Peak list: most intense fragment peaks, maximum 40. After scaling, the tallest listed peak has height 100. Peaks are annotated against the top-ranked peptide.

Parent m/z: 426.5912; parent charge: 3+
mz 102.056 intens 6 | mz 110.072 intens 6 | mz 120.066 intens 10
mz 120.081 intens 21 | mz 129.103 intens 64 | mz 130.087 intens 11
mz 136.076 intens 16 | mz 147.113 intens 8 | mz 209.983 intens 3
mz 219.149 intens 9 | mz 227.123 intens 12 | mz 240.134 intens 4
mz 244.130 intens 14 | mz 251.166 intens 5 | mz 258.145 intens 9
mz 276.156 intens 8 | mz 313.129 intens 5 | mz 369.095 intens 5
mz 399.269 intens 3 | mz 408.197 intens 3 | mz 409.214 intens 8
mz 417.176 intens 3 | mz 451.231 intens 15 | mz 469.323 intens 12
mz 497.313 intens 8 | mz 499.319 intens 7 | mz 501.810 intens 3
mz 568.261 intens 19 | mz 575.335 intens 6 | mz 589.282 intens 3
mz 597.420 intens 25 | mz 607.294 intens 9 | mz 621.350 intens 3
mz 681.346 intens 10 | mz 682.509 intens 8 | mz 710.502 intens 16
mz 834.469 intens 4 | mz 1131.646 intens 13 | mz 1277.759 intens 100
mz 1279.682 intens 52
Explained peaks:
mz,ion
147.113,y1
276.156,y2
568.261,y4
681.346,y5
469.323,b4
597.420,b5
710.502,b6
501.810,b8(2+)
1131.646,b9
129.103,y1-H2O
130.087,y1-NH3
258.145,y2-H2O
682.509,a6
1277.759,p
102.056,immonium E
136.076,immonium Y
Candidates, best first:
#1 ARIKKIYEEK | almost certain
Modifications: none
Formula: C58H100N16O16
Theoretical neutral mass: 1276.7503 Da
Error: +1.1 ppm
Explained intensity: 60%

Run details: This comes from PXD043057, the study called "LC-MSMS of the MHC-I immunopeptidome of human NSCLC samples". Species sampled: Homo sapiens. Recorded for this sample: material: lung tumor tissue; clinical group: non-small cell lung carcinoma; extract: MHC class I immunoprecipitation (W6/32), eluted peptides. No protease step here; the peptides were measured undigested. Instrument | orbitrap.